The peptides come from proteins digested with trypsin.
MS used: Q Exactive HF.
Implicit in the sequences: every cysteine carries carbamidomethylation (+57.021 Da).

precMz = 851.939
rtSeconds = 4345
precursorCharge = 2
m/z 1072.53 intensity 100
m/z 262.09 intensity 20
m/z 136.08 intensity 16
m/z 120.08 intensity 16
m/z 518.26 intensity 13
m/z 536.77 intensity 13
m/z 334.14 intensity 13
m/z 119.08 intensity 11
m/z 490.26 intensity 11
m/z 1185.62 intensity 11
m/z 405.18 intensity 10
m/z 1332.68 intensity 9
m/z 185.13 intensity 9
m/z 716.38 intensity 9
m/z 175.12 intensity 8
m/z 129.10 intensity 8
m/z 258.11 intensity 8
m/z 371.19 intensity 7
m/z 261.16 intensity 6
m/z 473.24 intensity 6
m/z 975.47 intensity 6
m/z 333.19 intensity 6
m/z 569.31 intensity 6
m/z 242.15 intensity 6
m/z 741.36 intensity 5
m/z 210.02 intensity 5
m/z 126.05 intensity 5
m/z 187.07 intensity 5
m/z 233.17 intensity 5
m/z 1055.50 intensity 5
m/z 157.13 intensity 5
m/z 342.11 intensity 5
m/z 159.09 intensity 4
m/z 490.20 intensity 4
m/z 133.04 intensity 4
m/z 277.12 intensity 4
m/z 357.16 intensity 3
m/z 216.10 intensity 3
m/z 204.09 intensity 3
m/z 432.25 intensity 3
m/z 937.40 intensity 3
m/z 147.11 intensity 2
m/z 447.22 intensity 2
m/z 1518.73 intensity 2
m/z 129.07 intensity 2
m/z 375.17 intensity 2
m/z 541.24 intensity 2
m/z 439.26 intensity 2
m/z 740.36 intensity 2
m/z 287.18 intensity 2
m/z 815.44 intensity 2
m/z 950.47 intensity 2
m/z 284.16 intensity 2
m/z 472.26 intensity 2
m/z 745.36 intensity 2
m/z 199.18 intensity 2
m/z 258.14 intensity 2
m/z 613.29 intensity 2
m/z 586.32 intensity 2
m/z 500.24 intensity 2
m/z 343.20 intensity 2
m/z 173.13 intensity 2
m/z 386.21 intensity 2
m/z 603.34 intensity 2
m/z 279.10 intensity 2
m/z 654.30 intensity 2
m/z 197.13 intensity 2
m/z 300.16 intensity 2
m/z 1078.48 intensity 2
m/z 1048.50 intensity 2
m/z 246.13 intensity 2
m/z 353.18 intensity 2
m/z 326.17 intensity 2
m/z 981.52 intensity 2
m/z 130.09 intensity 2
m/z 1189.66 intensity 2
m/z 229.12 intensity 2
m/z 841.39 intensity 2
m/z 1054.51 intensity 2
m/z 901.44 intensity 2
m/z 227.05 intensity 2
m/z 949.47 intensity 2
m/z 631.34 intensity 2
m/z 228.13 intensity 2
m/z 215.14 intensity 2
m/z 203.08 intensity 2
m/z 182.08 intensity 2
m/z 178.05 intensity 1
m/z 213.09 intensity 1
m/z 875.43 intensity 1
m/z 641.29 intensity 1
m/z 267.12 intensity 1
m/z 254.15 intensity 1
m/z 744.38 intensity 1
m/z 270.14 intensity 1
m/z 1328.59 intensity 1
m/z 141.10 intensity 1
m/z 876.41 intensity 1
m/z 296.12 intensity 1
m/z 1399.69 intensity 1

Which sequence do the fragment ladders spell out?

Precursor m/z = 851.939, charge = 2+, neutral mass = 1701.863 Da.

y fragments, read from the C-terminus, starting with one water and one proton (19.018):
y1 175.12: +156.10 = R
y3 333.19: +158.07 = maybe A + S, or G + T; order not shown
y4 432.25: +99.06 = V
y5 569.31: +137.06 = H
y6 716.38: +147.07 = F
y7 815.44: +99.06 = V
y8 975.47: +160.03 = C(+57.02)
y9 1072.53: +97.06 = P
y10 1185.62: +113.09 = L/I
y11 1332.68: +147.06 = F
y13 1518.73: +186.05 = maybe A + D, or E + G; order not shown
Remaining mass between the last y ion and MH+: 184.14 = maybe A + L/I; order not shown

b series, N-terminal end first, starting from the mass of a proton (1.007):
b2 185.13: +184.12 = maybe A + L/I; order not shown
b3 242.15: +57.02 = G
b4 371.19: +129.04 = E
b5 518.26: +147.07 = F
b6 631.34: +113.08 = L/I

Together the steps give (184.12 Da)GEFLPCVFHV(158.07 Da)R, with each open stretch written as its mass. Each L may be isoleucine.

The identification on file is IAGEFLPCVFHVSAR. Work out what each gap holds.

184.12 = IA (calculated 184.121)
158.07 = SA (calculated 158.069)
Calculated mass 1701.866 Da; observed 1701.863 Da.

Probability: 0.99
Ion assignments: y1 175.12, y3 333.19, y4 432.25, y5 569.31, y6 716.38, y7 815.44, y8 975.47, y9 1072.53, y9^2 536.77, y10 1185.62, y11 1332.68, y13 1518.73, b2 185.13, b3 242.15, b4 371.19, b5 518.26, b6 631.34, y9-H2O 1054.51, y9-NH3 1055.50, b4-H2O 353.18, b5-H2O 500.24, a2 157.13, a4 343.20, a5 490.26, a6 603.34, internal AG 129.07, internal GE 187.07, internal FL-CO 233.17, internal AGE 258.11, internal FL 261.16, internal EF 277.12, internal GEF 334.14, internal PCV 357.16, internal AGEF 405.18, internal GEFL 447.22, internal PCVFH 641.29, imm. F 120.08, imm. C(cam) 133.04